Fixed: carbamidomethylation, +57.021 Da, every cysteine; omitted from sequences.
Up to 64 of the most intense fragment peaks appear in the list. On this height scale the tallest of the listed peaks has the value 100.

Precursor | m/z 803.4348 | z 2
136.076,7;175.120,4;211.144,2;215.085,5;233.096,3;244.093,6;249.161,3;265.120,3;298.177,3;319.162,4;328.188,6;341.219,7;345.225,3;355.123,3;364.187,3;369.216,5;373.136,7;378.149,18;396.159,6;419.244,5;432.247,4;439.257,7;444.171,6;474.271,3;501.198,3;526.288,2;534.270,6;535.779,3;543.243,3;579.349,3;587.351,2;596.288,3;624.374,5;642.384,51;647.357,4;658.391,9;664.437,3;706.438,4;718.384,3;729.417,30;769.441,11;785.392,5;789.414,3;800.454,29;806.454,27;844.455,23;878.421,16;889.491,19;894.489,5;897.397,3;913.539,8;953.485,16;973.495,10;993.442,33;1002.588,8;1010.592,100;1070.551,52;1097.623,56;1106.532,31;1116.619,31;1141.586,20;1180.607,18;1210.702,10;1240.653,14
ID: MTYLSPIASPLLDGK - confident
Modified residues: none; Calculated mass: 1604.8484 Da; Mass error: +4.1 ppm; Intensity explained: 45%; Cleavages seen: 10 of 14; From protein: 60S ribosomal protein L7a, putative (BN1205_098620, B9PIM3); Protein's organism: Toxoplasma gondii; Stretches of unproven order: M1-T2, P10-L11, D13-K15
Ion assignments:
1010.592 → y10
1097.623 → y11
642.384 → y6
729.417 → y7
800.454 → y8
378.149 → b3-H2O
1210.702 → y12
913.539 → y9
439.257 → int PLLD
136.076 → imm. Y
396.159 → b3
215.085 → b2-H2O
369.216 → int SPIA
624.374 → y6-H2O
319.162 → y3
432.247 → y4
579.349 → int PIASPL
298.177 → int LSP
233.096 → b2
364.187 → int YLS
265.120 → int TY
211.144 → int PI

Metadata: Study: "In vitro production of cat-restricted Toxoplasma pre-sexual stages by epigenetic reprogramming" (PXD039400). The study's record names Homo sapiens and Toxoplasma gondii RH. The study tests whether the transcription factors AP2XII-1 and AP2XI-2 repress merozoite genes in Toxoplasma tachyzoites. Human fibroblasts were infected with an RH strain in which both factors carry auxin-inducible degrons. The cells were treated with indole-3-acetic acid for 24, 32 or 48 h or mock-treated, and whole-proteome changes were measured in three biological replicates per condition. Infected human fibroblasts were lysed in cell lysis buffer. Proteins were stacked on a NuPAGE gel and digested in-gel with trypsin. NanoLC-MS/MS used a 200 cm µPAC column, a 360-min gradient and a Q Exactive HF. Conditions of this sample: strain: RH AP2XII-1 mAID / AP2XI-2 mAID; material: infected human foreskin fibroblast cells; genotype: AP2XII-1 and AP2XI-2 conditional double knockdown (auxin-inducible degron); treatment: indole-3-acetic acid (AP2 depletion); time: 48 h; medium: DMEM with 10% fetal bovine serum. Proteolysis was carried out with trypsin. MS instrument: Q Exactive HF.